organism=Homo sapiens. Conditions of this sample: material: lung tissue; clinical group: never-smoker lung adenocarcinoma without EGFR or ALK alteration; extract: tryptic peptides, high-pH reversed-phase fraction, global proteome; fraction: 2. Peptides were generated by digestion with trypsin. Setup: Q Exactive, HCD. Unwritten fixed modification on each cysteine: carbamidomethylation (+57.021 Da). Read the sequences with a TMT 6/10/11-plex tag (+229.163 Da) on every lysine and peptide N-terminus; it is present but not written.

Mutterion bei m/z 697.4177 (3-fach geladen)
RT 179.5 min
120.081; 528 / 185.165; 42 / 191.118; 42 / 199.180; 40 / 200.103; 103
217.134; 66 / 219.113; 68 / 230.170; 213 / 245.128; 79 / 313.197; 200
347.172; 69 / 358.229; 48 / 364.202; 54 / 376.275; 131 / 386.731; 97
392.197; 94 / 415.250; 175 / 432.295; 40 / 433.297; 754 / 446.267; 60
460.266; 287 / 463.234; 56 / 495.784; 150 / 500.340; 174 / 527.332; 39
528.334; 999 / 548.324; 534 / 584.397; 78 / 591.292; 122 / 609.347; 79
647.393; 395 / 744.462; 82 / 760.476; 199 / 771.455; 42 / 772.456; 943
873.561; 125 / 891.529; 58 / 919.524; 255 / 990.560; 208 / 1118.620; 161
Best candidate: QGIPFFAQVLLVDGK (very strong)
Elemental formula: C94[13C]8H162N20[15N]2O24
Monoisotopic mass: 2089.2341 Da
Mass error: -1.4 ppm
Matched intensity: 85%
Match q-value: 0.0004
What each peak is:
120.081: immonium F
191.118: int(FA-28)
200.103: int(AQ)
217.134: int(PF-28)
219.113: int(FA)
230.170: tag ion
245.128: int(PF)
347.172: int(FAQ)
358.229: b1
376.275: y1
392.197: int(PFF)
415.250: b2
433.297: y2
463.234: int(PFFA)
500.340: a3
528.334: b3
548.324: y3
591.292: int(PFFAQ)
647.393: y4
744.462: a5
760.476: y5
772.456: b5
873.561: y6
891.529: a6
919.524: b6
990.560: b7
1118.620: b8